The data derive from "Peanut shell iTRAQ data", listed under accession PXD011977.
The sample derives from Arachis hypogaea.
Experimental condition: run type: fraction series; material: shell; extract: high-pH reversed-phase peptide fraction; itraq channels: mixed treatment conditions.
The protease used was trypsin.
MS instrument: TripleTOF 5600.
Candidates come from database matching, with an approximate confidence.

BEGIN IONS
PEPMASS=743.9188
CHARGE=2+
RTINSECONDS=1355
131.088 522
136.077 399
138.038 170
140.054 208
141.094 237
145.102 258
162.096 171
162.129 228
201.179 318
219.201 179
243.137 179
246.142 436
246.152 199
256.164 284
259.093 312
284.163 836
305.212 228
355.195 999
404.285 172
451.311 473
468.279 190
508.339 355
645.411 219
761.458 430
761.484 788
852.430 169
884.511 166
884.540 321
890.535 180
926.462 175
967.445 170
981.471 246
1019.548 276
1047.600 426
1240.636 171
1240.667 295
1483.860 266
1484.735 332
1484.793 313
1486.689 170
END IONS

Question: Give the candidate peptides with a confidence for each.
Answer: [+42.0106]-AGIAIEEPGVGK[+304.2054] (99%)

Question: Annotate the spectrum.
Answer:
mz,ion
256.164,a(3)
284.163,b(3)
305.212,cleaved tag
355.195,b(4)
451.311,y(1)
468.279,b(5)
508.339,y(2)
761.484,y(5)
890.535,y(6)
1019.548,y(7)

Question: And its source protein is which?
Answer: MATH domain-containing protein (Ahy_A02g007966, A0A445EDQ8), residues 2 to 13 (other genes whose proteins hold it: 1).

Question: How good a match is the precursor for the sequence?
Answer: The m/z calculates to 743.9246, so the error is -7.7 ppm.